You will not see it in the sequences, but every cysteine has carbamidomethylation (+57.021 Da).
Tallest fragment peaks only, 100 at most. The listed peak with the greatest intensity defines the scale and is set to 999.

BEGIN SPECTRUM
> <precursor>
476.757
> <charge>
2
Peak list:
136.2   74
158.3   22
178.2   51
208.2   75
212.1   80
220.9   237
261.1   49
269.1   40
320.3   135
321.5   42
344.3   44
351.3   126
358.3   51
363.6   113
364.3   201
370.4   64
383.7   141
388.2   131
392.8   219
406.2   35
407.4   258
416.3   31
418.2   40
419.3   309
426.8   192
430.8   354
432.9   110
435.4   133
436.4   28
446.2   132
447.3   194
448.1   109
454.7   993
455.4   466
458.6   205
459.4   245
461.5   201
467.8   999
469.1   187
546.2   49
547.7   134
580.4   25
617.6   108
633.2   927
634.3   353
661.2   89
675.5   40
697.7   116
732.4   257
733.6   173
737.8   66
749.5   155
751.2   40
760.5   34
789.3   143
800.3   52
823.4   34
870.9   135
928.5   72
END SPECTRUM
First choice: YGVSGTQIK
Posterior probability: 98%
Modifications: none
Elemental formula: C42H69N11O14
Theoretical neutral mass: 951.5025 Da
Matched intensity: 33%
Cleavages seen: 5 of 8
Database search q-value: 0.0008
Taxon: Serendipita vermifera
Explained peaks: 220.9 b2, 320.3 b3, 388.2 y3, 446.2 b5-H2O, 467.8 prec-H2O^2+, 546.2 y5, 633.2 y6, 634.3 y6 isotope, 732.4 y7, 789.3 y8

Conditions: The sample derives from Serendipita vermifera MAFF 305830. Recorded for this sample: method: 2D LC-MS/MS, LTQ Orbitrap. Proteins were subjected to digestion with trypsin. Fragment masses are of low resolution, good to about 0.5 m/z.